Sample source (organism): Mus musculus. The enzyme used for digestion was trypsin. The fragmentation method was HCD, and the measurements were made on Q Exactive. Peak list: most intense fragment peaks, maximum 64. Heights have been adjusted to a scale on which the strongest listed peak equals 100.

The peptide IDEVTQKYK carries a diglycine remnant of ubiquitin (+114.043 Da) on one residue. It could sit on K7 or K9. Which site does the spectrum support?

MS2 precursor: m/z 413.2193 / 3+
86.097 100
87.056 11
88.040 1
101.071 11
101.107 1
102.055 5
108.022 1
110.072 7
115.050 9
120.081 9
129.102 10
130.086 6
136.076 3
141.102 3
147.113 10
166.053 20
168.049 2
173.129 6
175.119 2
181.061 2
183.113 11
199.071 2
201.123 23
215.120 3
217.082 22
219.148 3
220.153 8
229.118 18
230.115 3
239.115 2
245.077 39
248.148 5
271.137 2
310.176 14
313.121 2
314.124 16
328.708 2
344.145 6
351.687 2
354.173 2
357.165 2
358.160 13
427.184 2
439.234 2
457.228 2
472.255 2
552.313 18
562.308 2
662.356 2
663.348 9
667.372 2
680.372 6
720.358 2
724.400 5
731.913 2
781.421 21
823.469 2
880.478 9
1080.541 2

Localized to K7: IDEVTQK[GG]YK. The site that agrees with y1 at 147.113 and y2 at 310.176 is K7 and not K9.

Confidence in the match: 0.99
Fragment annotation: immonium L/I = 86.097; immonium D = 88.040; immonium Q = 101.071; immonium K = 101.107; immonium E = 102.055; y1-H2O = 129.102; y1-NH3 = 130.086; immonium Y = 136.076; y1 = 147.113; a2 = 201.123; int DE-CO = 217.082; b2 = 229.118; int TQ = 230.115; int DE = 245.077; y2 = 310.176; int DEV = 344.145; b3 = 358.160; b4 = 457.228; y3 = 552.313; y4-H2O = 662.356; y4-NH3 = 663.348; y4 = 680.372; y5 = 781.421; y6 = 880.478